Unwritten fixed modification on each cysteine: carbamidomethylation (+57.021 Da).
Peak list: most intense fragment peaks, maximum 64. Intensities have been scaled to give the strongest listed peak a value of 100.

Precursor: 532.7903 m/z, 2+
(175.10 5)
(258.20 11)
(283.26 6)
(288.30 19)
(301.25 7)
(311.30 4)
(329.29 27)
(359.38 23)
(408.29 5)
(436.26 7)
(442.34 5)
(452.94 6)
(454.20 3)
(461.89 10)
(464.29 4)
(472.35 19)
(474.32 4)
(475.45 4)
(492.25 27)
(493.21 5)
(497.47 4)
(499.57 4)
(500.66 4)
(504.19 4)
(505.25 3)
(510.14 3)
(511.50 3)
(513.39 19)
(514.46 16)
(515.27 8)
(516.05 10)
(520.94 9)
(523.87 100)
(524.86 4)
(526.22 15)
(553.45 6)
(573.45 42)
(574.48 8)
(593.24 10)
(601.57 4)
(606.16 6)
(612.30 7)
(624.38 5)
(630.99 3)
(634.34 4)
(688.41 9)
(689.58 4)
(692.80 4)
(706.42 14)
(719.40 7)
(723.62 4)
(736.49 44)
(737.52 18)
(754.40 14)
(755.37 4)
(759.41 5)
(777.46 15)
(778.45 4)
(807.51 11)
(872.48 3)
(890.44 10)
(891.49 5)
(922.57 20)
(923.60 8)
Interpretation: AADAYTLAIR
Certainty: 0.99
Mods: none
Elemental formula: C47H77N13O15
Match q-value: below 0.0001
Measured neutral mass: 1063.566 Da
Residues the ladder does not order: none
Peak labels:
  175.10 y1
  258.20 b3
  288.30 y2
  301.25 a4
  311.30 b4-H2O
  329.29 b4
  359.38 y3
  461.89 y8(2+)
  464.29 a5
  472.35 y4
  474.32 b5-H2O
  492.25 b5
  493.21 b5 isotope
  497.47 y9(2+)
  523.87 parent-H2O(2+)
  573.45 y5
  574.48 y5 isotope
  593.24 b6
  688.41 b7-H2O
  689.58 b7-H2O isotope
  706.42 b7
  719.40 y6-NH3
  736.49 y6
  737.52 y6 isotope
  759.41 b8-H2O
  777.46 b8
  778.45 b8 isotope
  807.51 y7
  872.48 b9-H2O
  890.44 b9
  891.49 b9 isotope
  922.57 y8
  923.60 y8 isotope

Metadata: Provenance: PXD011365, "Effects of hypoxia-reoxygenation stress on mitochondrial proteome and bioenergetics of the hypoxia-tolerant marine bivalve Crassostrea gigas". Taxon: Magallana gigas. Recorded for this sample: material: gill mitochondria; extract: phosphoprotein-enriched mitochondrial proteins. Protease used: trypsin. Fragment tolerance: 0.5 m/z.